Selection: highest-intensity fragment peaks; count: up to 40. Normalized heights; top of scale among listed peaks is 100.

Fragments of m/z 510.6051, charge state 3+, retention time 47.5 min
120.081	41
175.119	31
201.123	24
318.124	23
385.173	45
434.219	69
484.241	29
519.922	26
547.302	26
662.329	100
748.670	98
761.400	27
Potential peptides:
#1 VPTADVSVVDLVC(+57.02)R, 0.90
PTMs: carbamidomethylation on C13
Molecular formula: C65H112N18O22S
Calculated mass: 1528.7919 Da
Error: +1.0 ppm
Intensity explained: 65%
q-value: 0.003
Fragment matches:
175.12: y1+
434.22: y3+
547.30: y4+
662.33: y5+
761.40: y6+
484.24: b5+
318.12: y2-NH3+
385.17: int PTAD

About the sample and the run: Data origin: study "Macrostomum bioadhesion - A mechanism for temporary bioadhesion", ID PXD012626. The sample material stems from Macrostomum lignano. The protease used was trypsin. MS2 spectra: HCD, acquired on Q Exactive.